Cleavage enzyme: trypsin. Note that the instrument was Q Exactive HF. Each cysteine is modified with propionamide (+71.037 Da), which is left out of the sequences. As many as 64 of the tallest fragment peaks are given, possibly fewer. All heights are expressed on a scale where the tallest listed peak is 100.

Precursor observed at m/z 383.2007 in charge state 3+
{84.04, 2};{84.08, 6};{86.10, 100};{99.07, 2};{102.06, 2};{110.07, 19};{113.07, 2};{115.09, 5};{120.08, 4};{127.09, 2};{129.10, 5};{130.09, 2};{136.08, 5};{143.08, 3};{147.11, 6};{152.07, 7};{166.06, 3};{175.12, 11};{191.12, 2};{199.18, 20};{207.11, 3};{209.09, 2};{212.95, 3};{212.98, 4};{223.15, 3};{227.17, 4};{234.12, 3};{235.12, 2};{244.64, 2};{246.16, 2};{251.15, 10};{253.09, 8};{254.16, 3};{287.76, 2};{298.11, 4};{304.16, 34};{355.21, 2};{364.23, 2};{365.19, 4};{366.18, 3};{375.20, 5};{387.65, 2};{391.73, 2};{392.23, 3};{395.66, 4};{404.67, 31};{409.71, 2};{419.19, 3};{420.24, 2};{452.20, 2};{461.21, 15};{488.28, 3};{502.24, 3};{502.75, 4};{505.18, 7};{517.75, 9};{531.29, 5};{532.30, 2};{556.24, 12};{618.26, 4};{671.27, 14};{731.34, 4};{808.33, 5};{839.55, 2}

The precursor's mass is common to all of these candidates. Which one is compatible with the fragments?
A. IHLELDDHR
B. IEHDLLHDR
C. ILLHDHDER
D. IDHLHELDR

Select C (ILLHDHDER).

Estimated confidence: 0.99
Fragment matches: {"84.04": "E-H2O immonium", "86.10": "L/I immonium", "102.06": "E immonium", "110.07": "H immonium", "175.12": "y1+", "199.18": "a2+", "223.15": "int. LH-CO", "227.17": "b2+", "251.15": "int. LH", "253.09": "int. HD", "304.16": "y2+", "364.23": "int. LLH", "366.18": "int. LHD", "395.66": "y6-H2O++", "404.67": "y6++", "419.19": "y3+", "452.20": "y7-H2O++", "461.21": "y7++", "505.18": "int. HDHD", "517.75": "y8++", "556.24": "y4+", "671.27": "y5+", "808.33": "y6+"}